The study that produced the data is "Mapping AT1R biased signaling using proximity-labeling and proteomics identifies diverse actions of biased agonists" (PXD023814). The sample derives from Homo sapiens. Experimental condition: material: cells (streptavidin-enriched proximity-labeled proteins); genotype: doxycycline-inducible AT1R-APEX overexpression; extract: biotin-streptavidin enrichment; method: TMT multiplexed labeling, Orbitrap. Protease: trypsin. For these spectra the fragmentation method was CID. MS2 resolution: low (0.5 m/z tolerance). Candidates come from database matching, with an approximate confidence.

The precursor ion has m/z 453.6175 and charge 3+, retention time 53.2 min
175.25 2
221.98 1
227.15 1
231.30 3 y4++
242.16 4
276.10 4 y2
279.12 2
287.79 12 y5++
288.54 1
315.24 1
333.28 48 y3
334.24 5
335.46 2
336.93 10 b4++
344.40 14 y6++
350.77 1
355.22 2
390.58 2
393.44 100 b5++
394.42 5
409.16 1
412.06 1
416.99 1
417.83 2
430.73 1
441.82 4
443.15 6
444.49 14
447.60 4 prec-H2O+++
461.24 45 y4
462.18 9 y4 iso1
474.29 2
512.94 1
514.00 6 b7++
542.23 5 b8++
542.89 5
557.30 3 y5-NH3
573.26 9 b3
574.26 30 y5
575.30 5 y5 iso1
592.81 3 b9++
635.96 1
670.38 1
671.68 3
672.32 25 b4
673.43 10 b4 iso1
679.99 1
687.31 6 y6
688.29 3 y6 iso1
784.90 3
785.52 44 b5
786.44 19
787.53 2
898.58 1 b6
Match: (+229.16)-MLVVLLQGTR, 99%
Molecular formula: C58[13C]4H112N15[15N]O15S | Mass error: -0.9 ppm | Protein: Annexin A6 (ANXA6, P08133) | Residues the ladder does not order: M1-V3